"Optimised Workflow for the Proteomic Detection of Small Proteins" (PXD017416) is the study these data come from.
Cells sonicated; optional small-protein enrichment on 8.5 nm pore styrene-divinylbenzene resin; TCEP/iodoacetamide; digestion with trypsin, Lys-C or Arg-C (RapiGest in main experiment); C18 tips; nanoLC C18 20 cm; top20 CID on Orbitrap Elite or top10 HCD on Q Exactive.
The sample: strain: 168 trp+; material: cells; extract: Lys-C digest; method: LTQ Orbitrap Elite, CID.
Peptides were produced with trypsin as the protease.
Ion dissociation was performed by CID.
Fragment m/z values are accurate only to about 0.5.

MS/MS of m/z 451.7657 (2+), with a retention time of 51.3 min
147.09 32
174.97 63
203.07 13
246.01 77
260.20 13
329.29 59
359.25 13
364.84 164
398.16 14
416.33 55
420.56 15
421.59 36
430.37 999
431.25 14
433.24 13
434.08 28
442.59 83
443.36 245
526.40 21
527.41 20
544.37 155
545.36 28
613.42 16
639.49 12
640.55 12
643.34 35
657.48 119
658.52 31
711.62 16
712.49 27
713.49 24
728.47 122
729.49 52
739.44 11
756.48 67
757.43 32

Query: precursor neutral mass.
The neutral mass is 901.517 Da, from (m/z − 1.00728) × 2.

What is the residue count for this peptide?
7 residues.

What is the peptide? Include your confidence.
[+43.0058]-MALQRLK (prob. 0.90)

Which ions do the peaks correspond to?
260.20 y2, 416.33 y3, 544.37 y4, 657.48 y5, 329.29 y5²⁺, 728.47 y6, 364.84 y6²⁺, 174.97 b1, 246.01 b2, 643.34 b5, 756.48 b6, 526.40 y4-H2O, 442.59 precursor-H2O²⁺, 545.36 y4 13C, 658.52 y5 13C, 729.49 y6 13C, 757.43 b6 13C